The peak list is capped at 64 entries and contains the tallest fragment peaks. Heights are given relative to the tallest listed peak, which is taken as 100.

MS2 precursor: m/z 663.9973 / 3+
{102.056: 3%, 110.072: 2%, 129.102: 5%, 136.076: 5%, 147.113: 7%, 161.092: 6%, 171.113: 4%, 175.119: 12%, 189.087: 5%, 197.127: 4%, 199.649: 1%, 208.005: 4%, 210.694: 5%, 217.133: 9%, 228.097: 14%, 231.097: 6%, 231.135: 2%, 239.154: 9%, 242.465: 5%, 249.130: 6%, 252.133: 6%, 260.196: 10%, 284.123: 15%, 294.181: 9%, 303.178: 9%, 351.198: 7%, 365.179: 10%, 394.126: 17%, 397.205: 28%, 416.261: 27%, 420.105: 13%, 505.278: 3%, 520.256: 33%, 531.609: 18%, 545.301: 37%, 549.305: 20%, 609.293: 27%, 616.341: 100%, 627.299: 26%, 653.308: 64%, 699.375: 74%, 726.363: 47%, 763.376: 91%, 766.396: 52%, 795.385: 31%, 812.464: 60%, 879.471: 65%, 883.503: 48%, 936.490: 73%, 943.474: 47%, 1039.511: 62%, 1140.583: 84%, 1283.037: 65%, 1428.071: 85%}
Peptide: PADLTEVSTEALM[Oxidation]AEIQR
ID confidence: almost certain, 99%
Other contenders: none
Mods: oxidation on M13 | Elemental formula: C83H140N22O32S | Theoretical neutral mass: 1988.9725 Da | Bonds covered: 10 of 17 | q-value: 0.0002 | Order not shown by the fragments: P1-D3, T5-E6, S8-L12
Assignments: {"616.34": "y(5)+", "763.38": "y(6)+", "699.38": "y(6)-CH4SO+", "812.46": "y(7)-CH4SO+", "883.50": "y(8)-CH4SO+", "726.36": "b(7)+", "545.30": "y(4)+", "795.39": "b(8)-H2O+", "397.21": "b(4)+", "416.26": "y(3)+", "609.29": "b(6)-H2O+", "627.30": "b(6)+", "284.12": "b(3)+", "175.12": "y(1)+", "303.18": "y(2)+", "102.06": "imm E"}

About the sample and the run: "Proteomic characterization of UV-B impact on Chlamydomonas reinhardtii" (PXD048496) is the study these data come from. Taxonomy: Chlamydomonas reinhardtii. Conditions of this sample: material: cells, membrane-enriched pellet; treatment: UV-B; time: 16 h; medium: High Salt Medium. The proteins had been digested by trypsin. What were the spectra measured on? Q Exactive HF.